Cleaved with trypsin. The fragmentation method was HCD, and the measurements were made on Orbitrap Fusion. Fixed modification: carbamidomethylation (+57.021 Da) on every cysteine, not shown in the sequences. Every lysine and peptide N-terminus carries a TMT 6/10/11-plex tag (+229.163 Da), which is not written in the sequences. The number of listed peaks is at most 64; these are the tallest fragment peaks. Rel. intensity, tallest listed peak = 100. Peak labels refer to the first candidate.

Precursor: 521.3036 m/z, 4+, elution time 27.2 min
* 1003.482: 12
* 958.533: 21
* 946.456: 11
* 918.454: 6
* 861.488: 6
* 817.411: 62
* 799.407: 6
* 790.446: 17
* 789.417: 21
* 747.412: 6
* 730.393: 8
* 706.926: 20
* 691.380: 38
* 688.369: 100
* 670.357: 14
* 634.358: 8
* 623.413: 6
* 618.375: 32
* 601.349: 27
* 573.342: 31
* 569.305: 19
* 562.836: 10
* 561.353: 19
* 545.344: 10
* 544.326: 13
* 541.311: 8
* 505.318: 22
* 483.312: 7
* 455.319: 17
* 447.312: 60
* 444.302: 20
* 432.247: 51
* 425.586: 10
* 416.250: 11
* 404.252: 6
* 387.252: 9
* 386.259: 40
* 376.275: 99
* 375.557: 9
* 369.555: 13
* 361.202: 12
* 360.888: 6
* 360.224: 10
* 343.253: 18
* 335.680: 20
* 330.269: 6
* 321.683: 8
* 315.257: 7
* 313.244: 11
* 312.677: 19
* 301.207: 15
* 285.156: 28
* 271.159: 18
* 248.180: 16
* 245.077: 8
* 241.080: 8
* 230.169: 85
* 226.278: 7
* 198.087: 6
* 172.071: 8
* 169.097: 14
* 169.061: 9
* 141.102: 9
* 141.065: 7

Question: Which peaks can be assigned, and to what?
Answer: 230.169 is cleaved tag; 285.156 is b3²⁺; 301.207 is b1; 335.680 is b4²⁺; 375.557 is b6³⁺; 376.275 is y1; 404.252 is a2; 432.247 is b2; 505.318 is y2; 541.311 is a3; 562.836 is b6²⁺; 569.305 is b3; 634.358 is y3; 670.357 is b4; 691.380 is y4; 706.926 is y9²⁺; 790.446 is y5; 861.488 is y6; 958.533 is y7

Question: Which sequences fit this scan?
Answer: AMHTPKPAVGEEK
Probability correct: 0.99

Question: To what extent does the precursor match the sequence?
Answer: Error in ppm: -2.8 (calculated m/z 521.3051).

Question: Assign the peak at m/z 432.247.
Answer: m/z 432.247 corresponds to b2, i.e. the first 2 residues (AM), charge 1+.